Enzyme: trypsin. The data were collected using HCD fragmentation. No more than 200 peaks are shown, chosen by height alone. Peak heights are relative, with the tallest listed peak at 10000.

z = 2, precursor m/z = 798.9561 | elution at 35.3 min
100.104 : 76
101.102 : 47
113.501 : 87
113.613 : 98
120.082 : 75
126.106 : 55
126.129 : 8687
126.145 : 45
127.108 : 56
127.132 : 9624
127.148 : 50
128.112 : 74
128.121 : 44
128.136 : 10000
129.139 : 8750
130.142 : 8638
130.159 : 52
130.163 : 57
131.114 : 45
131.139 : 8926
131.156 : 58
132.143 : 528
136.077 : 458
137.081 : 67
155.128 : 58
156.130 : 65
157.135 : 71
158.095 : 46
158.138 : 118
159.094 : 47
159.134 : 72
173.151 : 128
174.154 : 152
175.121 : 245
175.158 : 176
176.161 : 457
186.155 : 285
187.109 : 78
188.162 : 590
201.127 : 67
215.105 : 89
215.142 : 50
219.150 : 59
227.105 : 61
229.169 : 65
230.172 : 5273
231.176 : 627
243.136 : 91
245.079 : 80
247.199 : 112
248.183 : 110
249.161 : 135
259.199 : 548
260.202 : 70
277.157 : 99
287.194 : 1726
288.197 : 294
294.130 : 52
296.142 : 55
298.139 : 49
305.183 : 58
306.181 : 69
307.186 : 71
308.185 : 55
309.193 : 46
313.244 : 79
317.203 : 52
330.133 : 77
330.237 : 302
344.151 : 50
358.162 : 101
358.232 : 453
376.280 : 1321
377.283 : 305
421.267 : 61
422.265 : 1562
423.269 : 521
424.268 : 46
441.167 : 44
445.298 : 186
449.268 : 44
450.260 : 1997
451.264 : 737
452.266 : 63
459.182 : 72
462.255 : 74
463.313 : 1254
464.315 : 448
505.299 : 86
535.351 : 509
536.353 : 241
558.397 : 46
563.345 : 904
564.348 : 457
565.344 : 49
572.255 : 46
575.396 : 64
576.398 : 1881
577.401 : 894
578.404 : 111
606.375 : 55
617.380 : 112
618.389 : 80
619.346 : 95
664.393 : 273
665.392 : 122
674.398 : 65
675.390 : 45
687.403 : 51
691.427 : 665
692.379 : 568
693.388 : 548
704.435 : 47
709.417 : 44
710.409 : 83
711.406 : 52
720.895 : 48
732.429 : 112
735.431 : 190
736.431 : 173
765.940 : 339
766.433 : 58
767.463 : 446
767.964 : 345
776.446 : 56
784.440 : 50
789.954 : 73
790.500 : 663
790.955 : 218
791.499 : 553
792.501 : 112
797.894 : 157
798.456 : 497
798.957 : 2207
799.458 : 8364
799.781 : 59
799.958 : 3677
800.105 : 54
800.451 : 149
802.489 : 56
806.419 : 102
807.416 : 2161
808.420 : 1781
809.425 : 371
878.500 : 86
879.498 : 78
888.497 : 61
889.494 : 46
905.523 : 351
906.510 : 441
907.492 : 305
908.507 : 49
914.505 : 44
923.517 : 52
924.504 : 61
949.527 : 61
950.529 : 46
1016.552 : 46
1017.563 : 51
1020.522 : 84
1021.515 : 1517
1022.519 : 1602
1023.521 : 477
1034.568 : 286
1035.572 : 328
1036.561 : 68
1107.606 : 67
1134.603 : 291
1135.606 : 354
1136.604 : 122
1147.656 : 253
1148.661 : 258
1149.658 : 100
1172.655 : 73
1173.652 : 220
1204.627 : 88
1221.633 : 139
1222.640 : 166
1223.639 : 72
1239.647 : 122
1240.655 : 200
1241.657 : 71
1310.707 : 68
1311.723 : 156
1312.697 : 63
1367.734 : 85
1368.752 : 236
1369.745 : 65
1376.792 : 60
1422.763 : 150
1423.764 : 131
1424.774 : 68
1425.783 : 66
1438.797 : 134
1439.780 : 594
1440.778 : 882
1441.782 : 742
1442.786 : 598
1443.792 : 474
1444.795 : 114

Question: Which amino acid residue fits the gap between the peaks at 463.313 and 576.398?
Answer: A gap of 113.085 fits leucine or isoleucine (L/I), residue mass 113.084.

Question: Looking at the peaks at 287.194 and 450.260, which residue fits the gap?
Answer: The gap is 163.066, which matches tyrosine (Y), residue mass 163.063.

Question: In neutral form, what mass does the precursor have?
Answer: M = (m/z − 1.00728) × 2 = 1595.898 Da.

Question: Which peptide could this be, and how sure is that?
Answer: [TMT6plex]-GYLEDVDLSK[TMT6plex] (prob. 99%)

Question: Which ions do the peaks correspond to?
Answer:
ion	m/z
reporter ion	126.129
reporter ion	127.132
reporter ion	128.136
reporter ion	129.139
reporter ion	130.142
reporter ion	131.139
reporter ion 13C	132.143
immonium Y	136.077
immonium Y 13C	137.081
int. DV-CO	187.109
int. LS	201.127
int. DV	215.105
int. LE-CO	215.142
cleaved tag	230.172
cleaved tag 13C	231.176
int. LE	243.136
int. ED	245.079
int. YL-CO	249.161
a(1)+	259.199
a(1)+ 13C	260.202
int. YL	277.157
b(1)+	287.194
b(1)+ 13C	288.197
int. DVD	330.133
int. EDV	344.151
int. LED	358.162
y(1)+	376.280
y(1)+ 13C	377.283
a(2)+	422.265
a(2)+ 13C	423.269
a(2)+ 13C2	424.268
y(2)-H2O+	445.298
b(2)+	450.260
b(2)+ 13C	451.264
b(2)+ 13C2	452.266
y(2)+	463.313
y(2)+ 13C	464.315
a(3)+	535.351
a(3)+ 13C	536.353
b(3)+	563.345
b(3)+ 13C	564.348
y(3)+	576.398
y(3)+ 13C	577.401
y(3)+ 13C2	578.404
y(4)-NH3+	674.398
y(4)+	691.427
p-H2O++	789.954
y(5)+	790.500
y(5)+ 13C	791.499
y(5)+ 13C2	792.501
p++	798.957
b(5)+	807.416
b(5)+ 13C	808.420
b(5)+ 13C2	809.425
y(6)-NH3+	888.497
y(6)-NH3+ 13C	889.494
y(6)+	905.523
y(7)-H2O+	1016.552
y(7)-H2O+ 13C	1017.563
b(7)+	1021.515
b(7)+ 13C	1022.519
b(7)+ 13C2	1023.521
y(7)+	1034.568
y(7)+ 13C	1035.572
b(8)+	1134.603
b(8)+ 13C	1135.606
b(8)+ 13C2	1136.604
y(8)+	1147.656
y(8)+ 13C	1148.661
y(8)+ 13C2	1149.658
b(9)+	1221.633
b(9)+ 13C	1222.640
b(9)+ 13C2	1223.639
y(9)+	1310.707

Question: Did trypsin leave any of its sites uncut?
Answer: It has none.

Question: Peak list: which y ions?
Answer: y1, y2, y3, y4, y5, y6, y7, y8 and y9.